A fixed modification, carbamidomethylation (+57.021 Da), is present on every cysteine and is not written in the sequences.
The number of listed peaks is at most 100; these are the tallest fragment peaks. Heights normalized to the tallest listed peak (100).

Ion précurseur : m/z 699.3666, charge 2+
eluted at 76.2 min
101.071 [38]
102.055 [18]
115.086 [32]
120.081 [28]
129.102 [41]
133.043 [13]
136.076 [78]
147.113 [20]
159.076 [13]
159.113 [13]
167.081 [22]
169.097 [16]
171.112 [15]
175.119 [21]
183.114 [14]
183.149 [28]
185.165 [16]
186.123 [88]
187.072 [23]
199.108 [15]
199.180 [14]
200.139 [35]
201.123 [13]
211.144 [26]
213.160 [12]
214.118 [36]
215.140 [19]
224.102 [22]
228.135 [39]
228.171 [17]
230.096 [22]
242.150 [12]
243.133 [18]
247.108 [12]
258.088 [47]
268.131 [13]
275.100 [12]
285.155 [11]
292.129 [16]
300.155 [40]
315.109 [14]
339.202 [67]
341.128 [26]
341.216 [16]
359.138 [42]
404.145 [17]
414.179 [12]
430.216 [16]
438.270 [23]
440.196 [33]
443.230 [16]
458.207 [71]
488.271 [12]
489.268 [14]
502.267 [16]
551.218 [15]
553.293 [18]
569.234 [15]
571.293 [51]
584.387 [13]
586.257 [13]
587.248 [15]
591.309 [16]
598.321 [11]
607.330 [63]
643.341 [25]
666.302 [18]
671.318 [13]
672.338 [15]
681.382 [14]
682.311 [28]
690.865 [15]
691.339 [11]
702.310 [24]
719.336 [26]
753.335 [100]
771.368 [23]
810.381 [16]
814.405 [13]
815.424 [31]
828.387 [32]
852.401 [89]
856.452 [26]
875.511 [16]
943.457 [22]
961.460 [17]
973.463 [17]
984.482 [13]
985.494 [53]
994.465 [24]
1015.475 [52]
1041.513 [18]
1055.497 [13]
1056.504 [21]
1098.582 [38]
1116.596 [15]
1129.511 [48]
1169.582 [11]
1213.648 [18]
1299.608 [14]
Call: no reliable match

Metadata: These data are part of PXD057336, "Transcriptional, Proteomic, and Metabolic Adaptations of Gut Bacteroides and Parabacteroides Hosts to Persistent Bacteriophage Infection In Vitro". Proteins were subjected to digestion with trypsin. The instrument in this experiment was Orbitrap Exploris 480; ions were fragmented by HCD.